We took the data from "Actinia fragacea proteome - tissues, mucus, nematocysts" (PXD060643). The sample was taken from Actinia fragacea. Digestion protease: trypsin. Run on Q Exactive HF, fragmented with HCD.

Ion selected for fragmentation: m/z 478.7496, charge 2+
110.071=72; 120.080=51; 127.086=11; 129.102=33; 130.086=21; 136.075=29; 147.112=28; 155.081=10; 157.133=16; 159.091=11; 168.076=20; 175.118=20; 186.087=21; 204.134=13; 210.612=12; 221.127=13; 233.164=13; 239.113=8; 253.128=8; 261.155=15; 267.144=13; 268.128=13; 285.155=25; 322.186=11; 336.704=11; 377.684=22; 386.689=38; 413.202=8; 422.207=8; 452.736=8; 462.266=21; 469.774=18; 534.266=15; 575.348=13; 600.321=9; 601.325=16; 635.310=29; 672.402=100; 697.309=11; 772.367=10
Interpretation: LAHTSWGGK (99%)
Modifications: none | Elemental formula: C43H65N13O12 | Precursor error: -3.0 ppm | Bonds covered: 7 of 8 | Protein: Natterin-4-like (LOC116306141, A0A6P8IY19) | Protein positions: 75-83 | Precursor neutral mass: 955.485 Da | Order taken from the database: S5-W6
Fragment ions: {"110.071": "imm. H", "129.102": "y1-H2O", "130.086": "y1-NH3", "147.112": "y1", "157.133": "a2", "159.091": "imm. W", "204.134": "y2", "261.155": "y3", "322.186": "b3", "377.684": "y7-H2O^2", "386.689": "y7^2", "413.202": "y8-H2O^2", "422.207": "y8^2", "534.266": "y5", "635.310": "y6", "772.367": "y7"}
Looks chimeric with: QGVPLTSVR, 2+, precursor 478.78. Ions: y1 175.118, b2 186.087, b3 285.155, y4 462.266, y5 575.348, y6 672.402